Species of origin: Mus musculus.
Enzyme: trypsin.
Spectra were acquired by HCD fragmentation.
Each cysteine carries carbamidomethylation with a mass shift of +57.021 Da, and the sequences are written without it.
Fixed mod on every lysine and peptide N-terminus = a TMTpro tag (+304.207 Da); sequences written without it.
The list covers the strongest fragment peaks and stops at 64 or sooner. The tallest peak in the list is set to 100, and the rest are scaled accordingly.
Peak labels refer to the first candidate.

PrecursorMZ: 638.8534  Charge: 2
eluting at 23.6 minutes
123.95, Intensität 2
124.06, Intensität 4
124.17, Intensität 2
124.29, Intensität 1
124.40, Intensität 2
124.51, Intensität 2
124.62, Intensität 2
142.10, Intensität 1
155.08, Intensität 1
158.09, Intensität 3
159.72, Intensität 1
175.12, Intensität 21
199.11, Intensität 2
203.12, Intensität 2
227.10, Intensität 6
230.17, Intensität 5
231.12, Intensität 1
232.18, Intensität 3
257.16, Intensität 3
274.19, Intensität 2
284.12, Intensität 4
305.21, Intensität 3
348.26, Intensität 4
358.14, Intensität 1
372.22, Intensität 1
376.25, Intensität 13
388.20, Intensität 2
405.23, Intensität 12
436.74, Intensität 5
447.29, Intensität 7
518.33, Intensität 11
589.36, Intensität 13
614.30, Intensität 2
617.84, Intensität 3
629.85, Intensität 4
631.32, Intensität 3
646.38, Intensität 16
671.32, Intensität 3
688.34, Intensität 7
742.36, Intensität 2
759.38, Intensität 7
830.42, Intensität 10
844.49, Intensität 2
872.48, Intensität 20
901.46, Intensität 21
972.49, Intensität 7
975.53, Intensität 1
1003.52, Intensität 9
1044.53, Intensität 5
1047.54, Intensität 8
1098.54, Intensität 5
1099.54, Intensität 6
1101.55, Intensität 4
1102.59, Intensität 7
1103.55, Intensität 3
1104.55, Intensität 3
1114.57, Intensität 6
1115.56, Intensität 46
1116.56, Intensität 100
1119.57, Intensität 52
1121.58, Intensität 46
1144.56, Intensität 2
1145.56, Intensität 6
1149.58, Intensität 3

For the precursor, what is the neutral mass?
The m/z less the proton mass (1.00728), all multiplied by 2, is 1275.692 Da.

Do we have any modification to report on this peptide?
No, nothing to report.

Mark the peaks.
y1 (175.12); y2 (274.19); y3 (405.23); y5 (631.32); y6 (688.34); y7 (759.38); y8 (830.42); y9 (901.46); b1 (376.25); b2 (447.29); b3 (518.33); b4 (589.36); b5 (646.38); b7 (872.48); b8 (1003.52); b9 (1102.59); y1-17 (158.09); y2-17 (257.16); y3-17 (388.20); y5-17 (614.30); y6-17 (671.32); y7-17 (742.36); a1 (348.26); a7 (844.49); a8 (975.53); parent-18^2+ (629.85); int(GPE) (284.12); int(PEM) (358.14); whole tag (305.21)

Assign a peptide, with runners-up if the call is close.
AAAAGPEMVR (99%)